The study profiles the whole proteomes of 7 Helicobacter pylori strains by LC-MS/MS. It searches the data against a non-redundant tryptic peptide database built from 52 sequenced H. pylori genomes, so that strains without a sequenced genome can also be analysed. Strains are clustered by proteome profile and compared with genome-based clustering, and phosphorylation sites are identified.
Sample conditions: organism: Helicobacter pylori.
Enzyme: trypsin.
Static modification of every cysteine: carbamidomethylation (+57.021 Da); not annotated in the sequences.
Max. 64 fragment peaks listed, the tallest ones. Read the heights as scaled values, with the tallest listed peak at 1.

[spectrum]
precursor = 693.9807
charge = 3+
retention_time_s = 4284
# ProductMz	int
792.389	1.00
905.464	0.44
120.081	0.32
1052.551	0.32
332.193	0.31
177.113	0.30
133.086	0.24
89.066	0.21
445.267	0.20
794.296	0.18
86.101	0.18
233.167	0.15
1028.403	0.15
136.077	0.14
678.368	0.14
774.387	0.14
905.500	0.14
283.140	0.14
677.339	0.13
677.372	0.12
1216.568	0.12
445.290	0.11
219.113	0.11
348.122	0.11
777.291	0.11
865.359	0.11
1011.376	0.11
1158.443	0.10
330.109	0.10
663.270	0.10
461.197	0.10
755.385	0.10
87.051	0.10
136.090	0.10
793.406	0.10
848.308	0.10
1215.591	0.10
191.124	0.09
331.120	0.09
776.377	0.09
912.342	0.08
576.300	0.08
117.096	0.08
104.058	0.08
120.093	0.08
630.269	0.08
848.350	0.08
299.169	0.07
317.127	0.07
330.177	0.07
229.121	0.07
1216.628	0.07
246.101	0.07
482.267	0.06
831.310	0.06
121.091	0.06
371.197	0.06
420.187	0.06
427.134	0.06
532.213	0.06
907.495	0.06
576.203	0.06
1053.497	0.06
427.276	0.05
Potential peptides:
#1 AFNSENMAYFIDTMLGQK, probability 99%
Mods: none; Monoisotopic mass: 2078.9441 Da; Share of listed intensity explained: 50%; Precursor neutral mass: 2078.920 Da
Identified fragments:
332.193  y3
677.372  y6
792.389  y7
905.464  y8
1052.551  y9
1215.591  y10
219.113  b2
420.187  b4
663.270  b6
865.359  b8
1028.403  b9
330.177  y6-H2O++
774.387  y7-H2O
532.213  b5-NH3
777.291  b7-NH3
848.308  b8-NH3
1011.376  b9-NH3
1158.443  b10-NH3
299.169  int(LGQ)
317.127  int(NMA)
330.109  int(DTM-H2O)
348.122  int(DTM)
120.081  imm(F)
136.077  imm(Y)